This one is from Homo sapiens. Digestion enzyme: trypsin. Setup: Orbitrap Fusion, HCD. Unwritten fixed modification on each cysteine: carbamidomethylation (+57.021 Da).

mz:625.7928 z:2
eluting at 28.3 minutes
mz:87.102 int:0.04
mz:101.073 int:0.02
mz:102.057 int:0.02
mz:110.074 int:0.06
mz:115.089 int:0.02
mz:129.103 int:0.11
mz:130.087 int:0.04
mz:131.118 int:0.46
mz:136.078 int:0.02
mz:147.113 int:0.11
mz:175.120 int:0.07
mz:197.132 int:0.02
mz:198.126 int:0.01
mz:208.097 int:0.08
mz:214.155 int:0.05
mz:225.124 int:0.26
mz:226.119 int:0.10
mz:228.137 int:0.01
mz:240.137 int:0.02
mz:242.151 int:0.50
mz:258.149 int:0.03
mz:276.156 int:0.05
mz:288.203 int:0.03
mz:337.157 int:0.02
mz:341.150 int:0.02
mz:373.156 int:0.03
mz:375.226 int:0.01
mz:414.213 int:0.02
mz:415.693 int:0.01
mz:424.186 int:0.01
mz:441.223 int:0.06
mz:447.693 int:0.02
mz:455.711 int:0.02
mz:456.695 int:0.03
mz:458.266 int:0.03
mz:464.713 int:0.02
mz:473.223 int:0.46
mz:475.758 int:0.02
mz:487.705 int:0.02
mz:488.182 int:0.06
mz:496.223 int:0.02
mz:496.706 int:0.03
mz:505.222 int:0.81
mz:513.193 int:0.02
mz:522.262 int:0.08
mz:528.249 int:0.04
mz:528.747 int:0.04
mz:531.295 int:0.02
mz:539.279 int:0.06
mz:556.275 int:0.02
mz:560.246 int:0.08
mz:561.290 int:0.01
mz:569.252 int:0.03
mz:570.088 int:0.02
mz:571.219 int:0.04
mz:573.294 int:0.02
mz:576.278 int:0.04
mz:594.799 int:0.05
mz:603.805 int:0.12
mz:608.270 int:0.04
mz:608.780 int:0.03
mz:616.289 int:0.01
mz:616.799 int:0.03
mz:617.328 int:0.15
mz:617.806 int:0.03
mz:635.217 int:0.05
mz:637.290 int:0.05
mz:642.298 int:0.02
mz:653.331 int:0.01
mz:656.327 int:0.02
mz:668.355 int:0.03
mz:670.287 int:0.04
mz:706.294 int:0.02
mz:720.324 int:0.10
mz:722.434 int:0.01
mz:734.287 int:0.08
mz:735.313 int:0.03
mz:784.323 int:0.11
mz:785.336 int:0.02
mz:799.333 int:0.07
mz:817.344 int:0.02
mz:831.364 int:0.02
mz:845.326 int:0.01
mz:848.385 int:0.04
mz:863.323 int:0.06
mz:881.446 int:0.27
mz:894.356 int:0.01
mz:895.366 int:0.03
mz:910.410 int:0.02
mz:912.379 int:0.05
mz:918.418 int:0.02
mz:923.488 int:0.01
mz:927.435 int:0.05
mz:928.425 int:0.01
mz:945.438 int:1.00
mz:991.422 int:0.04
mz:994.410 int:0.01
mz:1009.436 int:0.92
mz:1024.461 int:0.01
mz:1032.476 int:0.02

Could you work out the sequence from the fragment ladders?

A neutral mass of 1249.571 Da follows from the precursor at m/z 625.7928 with charge 2+.

The y series goes from the C-terminus, and its starting value is water plus a proton (19.018):
y1 147.113: +128.095 = K
y2 276.156: +129.043 = E
y3 375.226: +99.070 = V
y4 522.262: +147.036 = M(+15.99)
y5 637.290: +115.028 = D
y6 784.323: +147.033 = M(+15.99)
y7 912.379: +128.056 = Q
y8 1009.436: +97.057 = P
Gap from the last y ion to MH+: 241.14 = perhaps L/I + Q (order unknown)

Sequence with mass gaps: [241.14]PQM[Oxidation]DM[Oxidation]VEK.

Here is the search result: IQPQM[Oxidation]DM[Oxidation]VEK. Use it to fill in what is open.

IQ weighs 241.143, for the gap of 241.14.
The whole peptide comes to 1249.568 Da, against 1249.571 measured.

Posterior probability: 99%
Assigned peaks: {"129.103": "y1-H2O", "130.087": "y1-NH3", "147.113": "y1", "198.126": "int. QP-CO", "214.155": "a2", "225.124": "b2-NH3", "226.119": "int. QP", "242.151": "b2", "258.149": "y2-H2O", "276.156": "y2", "373.156": "int. PQM[Oxidation]", "375.226": "y3", "447.693": "y7-H2O(2+)", "456.695": "y7(2+)", "458.266": "y4-CH4SO", "473.223": "y8-CH4SO(2+)", "488.182": "int. PQM[Oxidation]D", "496.706": "y8-NH3(2+)", "505.222": "y8(2+)", "522.262": "y4", "560.246": "y9-H2O(2+)", "569.252": "y9(2+)", "573.294": "y5-CH4SO", "635.217": "int. PQM[Oxidation]DM[Oxidation]", "637.290": "y5", "720.324": "y6-CH4SO", "734.287": "int. PQM[Oxidation]DM[Oxidation]V", "784.323": "y6", "848.385": "y7-CH4SO", "895.366": "y7-NH3", "912.379": "y7", "945.438": "y8-CH4SO", "991.422": "y8-H2O", "1009.436": "y8"}